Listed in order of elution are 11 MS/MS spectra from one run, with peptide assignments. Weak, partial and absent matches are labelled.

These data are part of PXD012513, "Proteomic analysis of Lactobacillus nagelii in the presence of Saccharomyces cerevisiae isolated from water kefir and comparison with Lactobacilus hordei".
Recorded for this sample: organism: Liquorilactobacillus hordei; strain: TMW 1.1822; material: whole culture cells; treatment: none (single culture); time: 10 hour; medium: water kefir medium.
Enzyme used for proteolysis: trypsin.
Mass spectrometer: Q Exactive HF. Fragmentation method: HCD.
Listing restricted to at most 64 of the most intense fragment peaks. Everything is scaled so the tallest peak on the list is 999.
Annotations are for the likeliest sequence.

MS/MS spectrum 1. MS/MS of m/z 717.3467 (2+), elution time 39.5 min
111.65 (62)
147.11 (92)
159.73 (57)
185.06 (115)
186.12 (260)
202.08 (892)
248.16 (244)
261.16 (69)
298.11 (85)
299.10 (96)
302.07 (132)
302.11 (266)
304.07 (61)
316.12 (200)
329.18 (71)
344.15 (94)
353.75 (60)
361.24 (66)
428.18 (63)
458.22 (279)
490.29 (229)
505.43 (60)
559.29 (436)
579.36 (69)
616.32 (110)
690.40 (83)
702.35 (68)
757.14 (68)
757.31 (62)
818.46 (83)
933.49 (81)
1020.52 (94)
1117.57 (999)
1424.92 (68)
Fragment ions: y1 +K at 147.11 | y2 +T at 248.16 | y3 +I at 361.24 | y4 +E at 490.29 | y6 +TV at 690.40 | y7 +Q at 818.46 | y8 +D at 933.49 | y9 +S at 1020.52 | y10 +P at 1117.57 | y10²⁺ at 559.29 | b2 +NS at 202.08 | b3 +N at 316.12 | b2-NH3 at 185.06 | b3-H2O at 298.11 | b3-NH3 at 299.10 | internal QTV at 329.18 | internal PSDQ at 428.18 | internal QTVE at 458.22
Peptide call: NSNPSDQTVEITK isolated at M+1 [almost certain, 99%]
Calculated mass: 1431.6842 Da; Explained intensity: 73%; Organism: Liquorilactobacillus hordei; Residues whose order the peaks leave open: N1-S2, T8-V9

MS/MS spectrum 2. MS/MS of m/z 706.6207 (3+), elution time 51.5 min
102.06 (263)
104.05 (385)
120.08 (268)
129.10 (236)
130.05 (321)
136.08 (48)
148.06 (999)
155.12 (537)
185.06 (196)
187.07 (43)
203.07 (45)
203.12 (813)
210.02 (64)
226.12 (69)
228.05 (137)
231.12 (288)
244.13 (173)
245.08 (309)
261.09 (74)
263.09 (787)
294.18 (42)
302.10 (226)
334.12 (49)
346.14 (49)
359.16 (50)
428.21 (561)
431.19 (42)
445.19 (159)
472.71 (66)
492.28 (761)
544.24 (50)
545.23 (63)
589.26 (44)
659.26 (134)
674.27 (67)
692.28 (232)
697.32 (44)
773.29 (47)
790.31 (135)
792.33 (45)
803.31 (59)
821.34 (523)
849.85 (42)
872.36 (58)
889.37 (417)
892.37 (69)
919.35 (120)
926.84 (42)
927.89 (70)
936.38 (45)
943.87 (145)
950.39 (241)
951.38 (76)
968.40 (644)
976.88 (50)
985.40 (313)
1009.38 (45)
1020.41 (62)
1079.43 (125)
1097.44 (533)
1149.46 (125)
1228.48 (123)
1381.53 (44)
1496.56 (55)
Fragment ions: y1 +E at 148.06 | y2 +D at 263.09 | y3 +A at 334.12 | y8 at 968.40 | y9 +E at 1097.44 | y10 +M at 1228.48 | y16²⁺ at 943.87 | y17²⁺ +M at 1009.38 | b2 +VM at 231.12 | b3 +D at 346.14 | b8 at 889.37 | b8²⁺ at 445.19 | b9 +M at 1020.41 | b10 +E at 1149.46 | b15²⁺ at 892.37 | b16²⁺ +A at 927.89 | b17²⁺ +D at 985.40 | y1-H2O at 130.05 | y2-H2O at 245.08 | y6-H2O at 674.27 | y7-H2O at 803.31 | y8-H2O at 950.39 | y8-NH3 at 951.38 | y9-H2O at 1079.43 | b17-NH3²⁺ at 976.88 | a2 at 203.12 | internal DS-H2O at 185.06 | internal AD at 187.07 | internal DS at 203.07 | internal DK at 244.13 | internal EM at 261.09 | internal DKD at 359.16 | E immonium at 102.06 | M immonium at 104.05 | F immonium at 120.08
Peptide call: VMDKDGNEMEFERDSADE isolated at M+1 [almost certain, 99%]
Calculated mass: 2115.8361 Da; Explained intensity: 65%; Organism: Liquorilactobacillus hordei; Residues whose order the peaks leave open: K4-E8, F11-S15

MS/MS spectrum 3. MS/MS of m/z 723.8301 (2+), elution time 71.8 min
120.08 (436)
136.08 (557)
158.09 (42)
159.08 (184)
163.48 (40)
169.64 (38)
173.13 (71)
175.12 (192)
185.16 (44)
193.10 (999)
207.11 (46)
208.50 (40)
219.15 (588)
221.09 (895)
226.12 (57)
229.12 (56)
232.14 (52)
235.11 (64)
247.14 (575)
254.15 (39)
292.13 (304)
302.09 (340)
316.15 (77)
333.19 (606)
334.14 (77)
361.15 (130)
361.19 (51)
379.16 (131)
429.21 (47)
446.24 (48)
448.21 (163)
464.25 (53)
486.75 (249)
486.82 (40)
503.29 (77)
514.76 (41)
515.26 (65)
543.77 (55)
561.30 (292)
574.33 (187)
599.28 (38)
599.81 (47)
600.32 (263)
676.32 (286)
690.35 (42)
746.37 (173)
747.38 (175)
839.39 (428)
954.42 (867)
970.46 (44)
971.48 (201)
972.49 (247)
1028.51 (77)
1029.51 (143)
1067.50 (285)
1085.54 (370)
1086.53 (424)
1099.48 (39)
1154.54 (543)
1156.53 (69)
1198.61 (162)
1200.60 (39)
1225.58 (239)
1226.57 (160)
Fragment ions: y1 +R at 175.12 | y3 +GT at 333.19 | y4 +D at 448.21 | y5 +L at 561.30 | y6 +D at 676.32 | y7 +Y at 839.39 | y8 +D at 954.42 | y9 +L at 1067.50 | y10 +S at 1154.54 | y11 +A at 1225.58 | b2 +GY at 221.09 | b3 +A at 292.13 | b4 +S at 379.16 | y1-NH3 at 158.09 | b4-H2O at 361.15 | a2 at 193.10 | internal AS at 159.08 | internal YA-CO at 207.11 | internal LD at 229.12 | internal YA at 235.11 | internal SLD at 316.15 | Y immonium at 136.08
Peptide call: GYASLDYDLDGTR isolated at M+1 [almost certain, 99%]
Calculated mass: 1444.6470 Da; Explained intensity: 55%; Organism: Liquorilactobacillus hordei; Residues whose order the peaks leave open: G1-Y2, G11-T12

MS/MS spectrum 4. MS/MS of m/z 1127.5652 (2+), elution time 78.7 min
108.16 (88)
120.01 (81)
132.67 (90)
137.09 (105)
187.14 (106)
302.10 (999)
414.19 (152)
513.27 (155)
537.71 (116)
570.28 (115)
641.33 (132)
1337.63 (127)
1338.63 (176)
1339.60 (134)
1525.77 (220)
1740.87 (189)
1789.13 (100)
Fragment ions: y15 at 1525.77 | y18 +GAS at 1740.87 | b5 at 414.19 | b6 +V at 513.27 | b7 +G at 570.28 | b8 +A at 641.33
Peptide call: AGGEVVGASPSSLYTTASSEAIAK isolated at M+1 [about even, 60%]

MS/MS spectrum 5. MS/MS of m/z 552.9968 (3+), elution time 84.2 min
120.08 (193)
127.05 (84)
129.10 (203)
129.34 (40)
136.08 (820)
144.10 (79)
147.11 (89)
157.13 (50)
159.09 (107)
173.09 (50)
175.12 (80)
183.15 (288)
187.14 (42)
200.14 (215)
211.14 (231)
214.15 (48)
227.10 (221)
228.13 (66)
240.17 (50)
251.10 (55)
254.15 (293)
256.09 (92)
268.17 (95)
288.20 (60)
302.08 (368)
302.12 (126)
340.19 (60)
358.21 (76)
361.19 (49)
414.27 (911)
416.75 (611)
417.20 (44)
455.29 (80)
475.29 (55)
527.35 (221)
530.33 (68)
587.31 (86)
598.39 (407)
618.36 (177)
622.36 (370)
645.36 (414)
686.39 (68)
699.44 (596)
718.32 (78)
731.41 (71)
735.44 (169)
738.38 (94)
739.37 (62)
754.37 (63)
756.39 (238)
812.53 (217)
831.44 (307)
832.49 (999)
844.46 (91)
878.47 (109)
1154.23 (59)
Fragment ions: y1 +K at 147.11 | y4 +PGI at 414.27 | y5 +L at 527.35 | y6 +A at 598.39 | y7 +T at 699.44 | y8 +L at 812.53 | b2 +LN at 228.13 | b4 +KV at 455.29 | b5 +Y at 618.36 | b6²⁺ +P at 358.21 | b7 +E at 844.46 | y1-H2O at 129.10 | a2 at 200.14 | internal LPG at 268.17 | internal PEL at 340.19 | Y immonium at 136.08
Peptide call: LNKVYPELTALPGIK isolated at M+1 [almost certain, 99%]
Calculated mass: 1654.9658 Da; Explained intensity: 40%; Organism: Liquorilactobacillus hordei; Residues whose order the peaks leave open: L1-N2, K3-V4, P12-I14

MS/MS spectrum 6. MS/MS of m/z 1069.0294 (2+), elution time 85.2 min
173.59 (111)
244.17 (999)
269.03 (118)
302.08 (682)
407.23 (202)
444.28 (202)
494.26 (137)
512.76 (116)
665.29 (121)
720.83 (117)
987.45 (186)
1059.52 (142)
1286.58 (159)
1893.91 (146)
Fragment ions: y2 +PK at 244.17 | y3 +Y at 407.23 | y4 +S at 494.26 | b9 at 987.45 | b12 +LAD at 1286.58 | b14-H2O²⁺ at 720.83 | prec-H2O²⁺ at 1059.52
Peptide call: ERTEGDALDLADATALSYPK isolated at M+1 [highly likely, 90%]
Calculated mass: 2135.0382 Da; Explained intensity: 57%; Residues whose order the peaks leave open: E1-D9, L10-D12, A13-L16, P19-K20

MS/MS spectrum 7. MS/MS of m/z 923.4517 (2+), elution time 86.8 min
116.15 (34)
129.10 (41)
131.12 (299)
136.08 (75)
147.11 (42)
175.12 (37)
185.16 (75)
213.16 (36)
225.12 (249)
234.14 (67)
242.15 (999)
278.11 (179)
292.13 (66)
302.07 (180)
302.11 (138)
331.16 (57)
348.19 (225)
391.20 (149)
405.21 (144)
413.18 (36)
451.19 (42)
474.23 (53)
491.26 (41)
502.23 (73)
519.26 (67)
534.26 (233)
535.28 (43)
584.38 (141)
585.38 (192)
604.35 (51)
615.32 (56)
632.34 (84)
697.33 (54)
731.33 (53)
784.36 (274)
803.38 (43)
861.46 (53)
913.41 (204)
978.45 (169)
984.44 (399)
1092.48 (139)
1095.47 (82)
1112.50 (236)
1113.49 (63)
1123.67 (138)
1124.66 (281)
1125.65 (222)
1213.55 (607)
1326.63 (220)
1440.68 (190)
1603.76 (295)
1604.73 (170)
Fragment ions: y1 +K at 147.11 | y2 +S at 234.14 | y3 +N at 348.19 | y4 +W at 534.26 | y5 +Y at 697.33 | y6 +S at 784.36 | y7 +E at 913.41 | y8 +A at 984.44 | y9 +Q at 1112.50 | y10 +T at 1213.55 | y11 +L at 1326.63 | y12 +N at 1440.68 | y13 +Y at 1603.76 | b2 +LQ at 242.15 | b3 +Y at 405.21 | b4 +N at 519.26 | b5 +L at 632.34 | b7 +TQ at 861.46 | y1-H2O at 129.10 | y3-NH3 at 331.16 | y9-NH3 at 1095.47 | b2-NH3 at 225.12 | b4-NH3 at 502.23 | b5-NH3 at 615.32 | a5 at 604.35 | internal YN at 278.11 | internal QY at 292.13 | internal YNL at 391.20 | Y immonium at 136.08
Peptide call: LQYNLTQAESYWNSK isolated at M+1 [highly likely, 90%]
Calculated mass: 1843.8741 Da; Explained intensity: 68%; Organism: Liquorilactobacillus hordei; Residues whose order the peaks leave open: L1-Q2

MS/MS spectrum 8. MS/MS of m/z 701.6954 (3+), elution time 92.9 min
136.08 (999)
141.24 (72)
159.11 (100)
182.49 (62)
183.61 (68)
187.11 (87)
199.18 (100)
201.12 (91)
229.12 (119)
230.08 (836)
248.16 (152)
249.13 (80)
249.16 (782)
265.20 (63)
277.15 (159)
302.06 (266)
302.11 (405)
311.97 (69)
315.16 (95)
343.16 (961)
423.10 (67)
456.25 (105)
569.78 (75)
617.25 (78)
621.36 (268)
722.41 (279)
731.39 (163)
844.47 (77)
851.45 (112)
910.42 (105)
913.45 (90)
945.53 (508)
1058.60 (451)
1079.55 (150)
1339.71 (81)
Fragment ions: y2 +TK at 248.16 | y5 +PYL at 621.36 | y6 +T at 722.41 | y7 +E at 851.45 | y9 +DI at 1079.55 | y11 +FI at 1339.71 | y15²⁺ at 913.45 | b2 +YL at 277.15 | b7 at 910.42 | b9²⁺ +ID at 569.78 | b5-H2O at 617.25 | a2 at 249.16 | internal LD-CO at 201.12 | internal LD at 229.12 | Y immonium at 136.08
Peptide call: YLDENKFIDIETPYLTK isolated at M+1 [almost certain, 99%]
Calculated mass: 2101.0619 Da; Explained intensity: 43%; Organism: Liquorilactobacillus hordei; Residues whose order the peaks leave open: Y1-L2, D3-K6, P13-L15, T16-K17

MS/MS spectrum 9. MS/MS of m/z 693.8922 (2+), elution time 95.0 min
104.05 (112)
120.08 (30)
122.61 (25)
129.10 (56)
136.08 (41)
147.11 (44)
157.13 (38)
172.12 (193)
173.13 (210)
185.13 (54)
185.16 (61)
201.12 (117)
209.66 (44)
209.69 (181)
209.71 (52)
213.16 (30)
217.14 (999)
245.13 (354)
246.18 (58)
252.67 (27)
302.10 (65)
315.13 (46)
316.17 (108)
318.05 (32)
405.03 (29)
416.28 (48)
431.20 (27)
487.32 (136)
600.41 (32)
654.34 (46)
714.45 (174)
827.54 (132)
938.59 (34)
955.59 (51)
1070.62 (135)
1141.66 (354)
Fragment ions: y1 +K at 147.11 | y2 +V at 246.18 | y4 +GI at 416.28 | y5 +A at 487.32 | y6 +I at 600.41 | y7 +N at 714.45 | y8 +L at 827.54 | y9 +Q at 955.59 | y10 +D at 1070.62 | y11 +A at 1141.66 | b2 +MI at 245.13 | b3 +A at 316.17 | b4 +D at 431.20 | y1-H2O at 129.10 | a2 at 217.14 | internal IA-CO at 157.13 | internal IA at 185.13 | internal IV-CO at 185.16 | internal IV at 213.16 | internal ADQ at 315.13 | M immonium at 104.05
Peptide call: MIADQLNIAGIVK isolated at M+1 [almost certain, 99%]
Calculated mass: 1384.7748 Da; Explained intensity: 73%; Organism: Liquorilactobacillus hordei; Residues whose order the peaks leave open: M1-I2, G10-I11

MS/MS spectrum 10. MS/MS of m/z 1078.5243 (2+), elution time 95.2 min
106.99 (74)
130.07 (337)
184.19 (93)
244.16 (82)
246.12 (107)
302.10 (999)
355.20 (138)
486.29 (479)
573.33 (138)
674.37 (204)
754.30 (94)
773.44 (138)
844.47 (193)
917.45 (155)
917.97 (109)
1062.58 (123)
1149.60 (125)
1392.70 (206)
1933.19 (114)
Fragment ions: y4 at 486.29 | y5 +S at 573.33 | y6 +T at 674.37 | y7 +V at 773.44 | y8 +A at 844.47 | y10 +FA at 1062.58 | y11 +S at 1149.60 | y13 +DQ at 1392.70 | y17²⁺ at 917.45
Peptide call: TYGPWSADQSFAAVTSPELK isolated at M+1 [highly likely, 90%]
Calculated mass: 2154.0269 Da; Explained intensity: 45%; Residues whose order the peaks leave open: T1-G3, P4-A7, D8-Q9, F11-A12, P17-K20

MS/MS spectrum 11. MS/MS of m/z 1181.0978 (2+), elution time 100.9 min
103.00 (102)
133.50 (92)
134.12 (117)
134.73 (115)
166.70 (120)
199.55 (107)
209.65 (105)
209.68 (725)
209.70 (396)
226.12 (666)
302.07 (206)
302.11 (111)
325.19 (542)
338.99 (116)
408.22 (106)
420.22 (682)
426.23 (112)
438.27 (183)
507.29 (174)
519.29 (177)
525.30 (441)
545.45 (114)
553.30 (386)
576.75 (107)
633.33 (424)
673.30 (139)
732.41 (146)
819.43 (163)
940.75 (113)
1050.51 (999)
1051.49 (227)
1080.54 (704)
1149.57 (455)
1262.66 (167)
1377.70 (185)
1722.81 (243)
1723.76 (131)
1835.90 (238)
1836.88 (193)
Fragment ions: y4 at 420.22 | y5 +V at 519.29 | y6 +N at 633.33 | y7 +V at 732.41 | y8 +S at 819.43 | y10 +C[Carbamidomethyl]A at 1050.51 | y11 +V at 1149.57 | y12 +L at 1262.66 | y13 +D at 1377.70 | y16 +DET at 1722.81 | y17 +L at 1835.90 | y20²⁺ +PQV at 1080.54 | b4 at 426.23 | b5 +V at 525.30 | b4-H2O at 408.22 | b5-H2O at 507.29 | internal PQ at 226.12 | internal PQV at 325.19 | internal LPQV at 438.27 | internal PQVLD at 553.30
Peptide call: SLPQVLDETDLVC[Carbamidomethyl]ASVNVGSTR isolated at M+1 [almost certain, 99%]
Calculated mass: 2359.1689 Da; Explained intensity: 68%; Organism: Liquorilactobacillus hordei; Residues whose order the peaks leave open: S1-L2, P3-Q4, D7-T9, C13-A14, G19-R22